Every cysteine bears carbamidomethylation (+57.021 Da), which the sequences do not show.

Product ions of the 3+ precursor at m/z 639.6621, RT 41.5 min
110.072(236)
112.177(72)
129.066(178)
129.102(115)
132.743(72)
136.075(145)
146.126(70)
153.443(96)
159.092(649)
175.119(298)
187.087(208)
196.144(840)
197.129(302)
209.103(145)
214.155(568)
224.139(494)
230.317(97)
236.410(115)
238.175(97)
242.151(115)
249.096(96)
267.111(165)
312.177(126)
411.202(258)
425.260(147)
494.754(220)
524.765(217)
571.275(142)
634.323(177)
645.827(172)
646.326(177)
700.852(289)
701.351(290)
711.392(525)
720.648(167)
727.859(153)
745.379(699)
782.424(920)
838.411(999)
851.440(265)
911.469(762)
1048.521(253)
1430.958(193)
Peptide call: QIWAQLEHEAGTQLHR (99%)
Error: -0.4 ppm
Share of listed intensity explained: 72%
Source protein: Peroxisomal sarcosine oxidase (PIPOX, Q9P0Z9)
Position in protein: 73-88
Protein's organism: Homo sapiens
Peak identities:
175.119 → y1
312.177 → y2
425.260 → y3
711.392 → y6
782.424 → y7
911.469 → y8
1048.521 → y9
524.765 → y9^2
645.827 → y11^2
745.379 → y13^2
838.411 → y14^2
242.151 → b2
700.852 → y12-H2O^2
701.351 → y12-NH3^2
224.139 → b2-H2O
411.202 → b3-NH3
851.440 → b7-H2O
494.754 → b8-H2O^2
214.155 → a2
129.066 → internal AG
110.072 → immonium H
159.092 → immonium W
646.326 → y11^2 13C

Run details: Source organism: Homo sapiens. Tandem mass spectra were obtained by HCD.